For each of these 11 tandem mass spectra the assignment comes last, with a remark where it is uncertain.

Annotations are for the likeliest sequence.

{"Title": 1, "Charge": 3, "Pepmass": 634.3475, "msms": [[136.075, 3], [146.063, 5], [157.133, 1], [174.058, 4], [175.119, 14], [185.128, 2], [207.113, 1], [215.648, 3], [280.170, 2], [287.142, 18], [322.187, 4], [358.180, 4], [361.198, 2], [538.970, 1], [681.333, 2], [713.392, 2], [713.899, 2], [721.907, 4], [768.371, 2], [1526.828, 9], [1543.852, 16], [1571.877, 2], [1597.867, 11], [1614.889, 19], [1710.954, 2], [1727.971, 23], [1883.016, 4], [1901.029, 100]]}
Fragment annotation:
y1 +R	175.119
y15	1571.877
p	1901.029
Candidate sequences:
1) SNQIAKISAPMSSLQGLR (prob. 30%)

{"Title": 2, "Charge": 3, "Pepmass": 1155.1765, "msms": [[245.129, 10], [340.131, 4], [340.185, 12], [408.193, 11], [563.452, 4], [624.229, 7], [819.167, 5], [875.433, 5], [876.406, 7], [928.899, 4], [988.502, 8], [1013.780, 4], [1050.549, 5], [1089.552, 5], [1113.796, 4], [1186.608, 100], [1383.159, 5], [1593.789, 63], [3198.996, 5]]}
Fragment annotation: no ion series assigned
Candidate sequences: unknown

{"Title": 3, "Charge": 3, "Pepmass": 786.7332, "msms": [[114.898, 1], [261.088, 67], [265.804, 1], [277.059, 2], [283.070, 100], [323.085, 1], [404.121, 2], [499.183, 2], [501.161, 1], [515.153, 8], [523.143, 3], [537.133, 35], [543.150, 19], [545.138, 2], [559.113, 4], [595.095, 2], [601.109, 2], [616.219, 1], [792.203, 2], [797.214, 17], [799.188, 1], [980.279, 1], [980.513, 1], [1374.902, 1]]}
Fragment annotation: no ion series assigned
Candidate sequences: unassigned

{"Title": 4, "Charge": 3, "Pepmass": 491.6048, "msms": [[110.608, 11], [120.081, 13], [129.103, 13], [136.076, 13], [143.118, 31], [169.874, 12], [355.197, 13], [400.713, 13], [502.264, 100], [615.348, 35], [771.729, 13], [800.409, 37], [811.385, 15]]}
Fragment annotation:
y1-H2O	129.103
immonium Y	136.076
Candidate sequences:
1) KGYDHLAIKYHK (prob. 50%)

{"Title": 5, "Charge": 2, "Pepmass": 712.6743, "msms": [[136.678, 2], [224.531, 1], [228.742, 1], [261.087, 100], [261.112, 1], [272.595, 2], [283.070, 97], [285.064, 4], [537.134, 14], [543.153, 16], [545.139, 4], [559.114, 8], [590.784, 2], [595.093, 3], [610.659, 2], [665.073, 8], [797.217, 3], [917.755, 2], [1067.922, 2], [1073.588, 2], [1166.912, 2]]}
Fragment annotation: no ion series assigned
Candidate sequences: unassigned

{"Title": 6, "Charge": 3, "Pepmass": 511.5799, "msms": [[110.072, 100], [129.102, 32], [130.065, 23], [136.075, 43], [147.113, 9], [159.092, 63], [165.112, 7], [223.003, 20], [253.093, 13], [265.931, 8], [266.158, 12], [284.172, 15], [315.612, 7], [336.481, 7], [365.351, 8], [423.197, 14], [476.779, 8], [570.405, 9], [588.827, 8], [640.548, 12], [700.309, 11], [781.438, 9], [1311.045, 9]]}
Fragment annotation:
y1 +K	147.113
y2 +H	284.172
b2 +HD	253.093
b4 +LG	423.197
b6 +YN	700.309
y1-H2O	129.102
immonium H	110.072
immonium Y	136.075
immonium W	159.092
Candidate sequences:
1) HDLGYNWSLYHK (prob. 90%)

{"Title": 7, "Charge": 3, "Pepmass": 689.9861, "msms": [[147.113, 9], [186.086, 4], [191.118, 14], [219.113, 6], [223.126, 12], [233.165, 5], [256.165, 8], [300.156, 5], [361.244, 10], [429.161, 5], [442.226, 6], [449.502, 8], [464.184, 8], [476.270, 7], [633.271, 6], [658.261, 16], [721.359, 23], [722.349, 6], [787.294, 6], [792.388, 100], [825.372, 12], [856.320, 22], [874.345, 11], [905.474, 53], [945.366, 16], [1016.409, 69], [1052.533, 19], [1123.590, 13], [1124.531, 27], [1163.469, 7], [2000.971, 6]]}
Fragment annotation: no ion series assigned
Candidate sequences: none found

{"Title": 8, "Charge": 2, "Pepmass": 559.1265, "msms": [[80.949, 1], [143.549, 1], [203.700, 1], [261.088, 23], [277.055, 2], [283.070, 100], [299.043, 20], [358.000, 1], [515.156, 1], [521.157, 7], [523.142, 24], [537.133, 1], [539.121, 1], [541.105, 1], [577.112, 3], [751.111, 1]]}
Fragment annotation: no ion series assigned
Candidate sequences: unassigned

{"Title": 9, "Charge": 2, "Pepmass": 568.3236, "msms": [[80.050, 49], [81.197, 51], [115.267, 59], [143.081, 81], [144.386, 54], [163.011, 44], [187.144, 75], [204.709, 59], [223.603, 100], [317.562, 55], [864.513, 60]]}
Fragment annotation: no ion series assigned
Candidate sequences: no confident match

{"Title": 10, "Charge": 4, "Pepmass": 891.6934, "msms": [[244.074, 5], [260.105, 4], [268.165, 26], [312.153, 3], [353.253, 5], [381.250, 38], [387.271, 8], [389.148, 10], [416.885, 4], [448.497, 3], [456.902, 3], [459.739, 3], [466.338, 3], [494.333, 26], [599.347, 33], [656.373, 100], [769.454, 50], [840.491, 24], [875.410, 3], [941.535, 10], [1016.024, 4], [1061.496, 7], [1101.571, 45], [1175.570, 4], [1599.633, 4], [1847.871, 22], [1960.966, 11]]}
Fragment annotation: no ion series assigned
Candidate sequences: no reliable match

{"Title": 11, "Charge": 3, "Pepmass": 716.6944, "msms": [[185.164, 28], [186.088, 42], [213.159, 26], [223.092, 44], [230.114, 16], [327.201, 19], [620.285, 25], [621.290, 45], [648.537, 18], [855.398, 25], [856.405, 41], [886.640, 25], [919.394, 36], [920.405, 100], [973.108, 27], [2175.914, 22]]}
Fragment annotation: no ion series assigned
Candidate sequences: no reliable match

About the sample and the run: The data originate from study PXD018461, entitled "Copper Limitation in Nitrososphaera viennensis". Sample species: Nitrososphaera viennensis EN76. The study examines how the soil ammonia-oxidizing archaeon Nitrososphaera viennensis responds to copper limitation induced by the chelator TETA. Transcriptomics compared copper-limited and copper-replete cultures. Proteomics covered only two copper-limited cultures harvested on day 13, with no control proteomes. The digesting enzyme was trypsin. Note that the instrument was Q Exactive Plus. The software merged each recognised isotope cluster into one peak at charge 1.